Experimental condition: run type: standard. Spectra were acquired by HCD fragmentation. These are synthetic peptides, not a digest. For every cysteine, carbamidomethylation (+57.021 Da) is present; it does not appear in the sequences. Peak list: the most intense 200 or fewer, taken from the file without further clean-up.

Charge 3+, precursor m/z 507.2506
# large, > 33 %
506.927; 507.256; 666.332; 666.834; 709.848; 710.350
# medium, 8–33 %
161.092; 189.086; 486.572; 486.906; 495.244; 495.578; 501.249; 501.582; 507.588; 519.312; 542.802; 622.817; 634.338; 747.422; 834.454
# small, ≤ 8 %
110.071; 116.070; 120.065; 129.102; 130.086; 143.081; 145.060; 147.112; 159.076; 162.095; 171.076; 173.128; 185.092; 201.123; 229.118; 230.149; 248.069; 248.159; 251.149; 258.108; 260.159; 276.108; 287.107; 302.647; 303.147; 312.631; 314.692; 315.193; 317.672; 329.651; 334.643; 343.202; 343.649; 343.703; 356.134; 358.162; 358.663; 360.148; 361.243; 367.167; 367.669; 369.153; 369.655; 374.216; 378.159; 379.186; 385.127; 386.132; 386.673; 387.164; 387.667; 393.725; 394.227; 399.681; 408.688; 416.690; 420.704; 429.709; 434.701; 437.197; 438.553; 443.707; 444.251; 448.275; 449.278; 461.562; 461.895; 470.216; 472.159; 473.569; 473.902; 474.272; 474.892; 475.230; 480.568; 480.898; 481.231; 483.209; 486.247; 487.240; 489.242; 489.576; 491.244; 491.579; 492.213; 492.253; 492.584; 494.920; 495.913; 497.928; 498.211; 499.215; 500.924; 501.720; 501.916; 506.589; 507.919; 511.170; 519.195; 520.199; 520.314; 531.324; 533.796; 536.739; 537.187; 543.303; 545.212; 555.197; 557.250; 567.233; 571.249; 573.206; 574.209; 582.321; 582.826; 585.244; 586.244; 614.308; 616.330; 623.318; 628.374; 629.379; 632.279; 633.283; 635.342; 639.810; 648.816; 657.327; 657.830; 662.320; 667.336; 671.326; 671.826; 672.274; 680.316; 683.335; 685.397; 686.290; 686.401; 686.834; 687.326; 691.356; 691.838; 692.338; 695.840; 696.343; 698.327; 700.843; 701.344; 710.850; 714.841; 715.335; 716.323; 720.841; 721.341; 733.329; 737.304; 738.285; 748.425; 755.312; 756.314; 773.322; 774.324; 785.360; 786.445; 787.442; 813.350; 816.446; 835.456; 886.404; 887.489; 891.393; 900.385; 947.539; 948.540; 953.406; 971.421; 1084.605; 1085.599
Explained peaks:
mz,ion
147.11,y1
248.16,y2
361.24,y3
448.28,y4
519.31,y5
260.16,y5^2
634.34,y6
317.67,y6^2
747.42,y7
374.22,y7^2
834.45,y8
947.54,y9
474.27,y9^2
1084.61,y10
542.80,y10^2
622.82,y11^2
666.33,y12^2
709.85,y13^2
473.57,y13^3
189.09,b2
573.21,b5
287.11,b5^2
686.29,b6
343.65,b6^2
773.32,b7
387.16,b7^2
886.40,b8
443.71,b8^2
536.74,b10^2
687.33,b13^2
129.10,y1-18
130.09,y1-17
230.15,y2-18
116.07,y2-17^2
616.33,y6-18
816.45,y8-18
533.80,y10-18^2
614.31,y11-17^2
657.33,y12-18^2
700.84,y13-18^2
171.08,b2-18
258.11,b3-18
555.20,b5-18
334.64,b6-18^2
755.31,b7-18
378.16,b7-18^2
434.70,b8-18^2
492.21,b9-18^2
571.25,b11-18^2
161.09,a2
545.21,a5
501.25,precursor-18^3
159.08,internal AS
173.13,internal LS-28
201.12,internal LS
229.12,internal ID
248.07,internal SC
251.15,internal HL
385.13,internal SCH
472.16,internal SSCH
498.21,internal SCHL
110.07,imm H
162.10,a2 M+1
386.13,internal SCH M+1
387.67,b7^2 M+1
449.28,y4 M+1
473.90,y13^3 M+1
499.22,internal SCHL M+1
501.58,precursor-18^3 M+1
501.92,precursor-18^3 M+2
520.31,y5 M+1
543.30,y10^2 M+1
574.21,b5 M+1
623.32,y11^2 M+1
635.34,y6 M+1
657.83,y12-18^2 M+1
666.83,y12^2 M+1
667.34,y12^2 M+2
701.34,y13-18^2 M+1
710.35,y13^2 M+1
710.85,y13^2 M+2
748.43,y7 M+1
756.31,b7-18 M+1
774.32,b7 M+1
835.46,y8 M+1
948.54,y9 M+1
1085.60,y10 M+1
Match: TSSCHLSIDASLTK
Match confidence: almost certain
Molecular formula: C62H106N18O24S | Monoisotopic mass: 1518.7348 Da | Intensity explained: 60% | Cleavages seen: 13 of 13 | Neutral mass: 1518.730 Da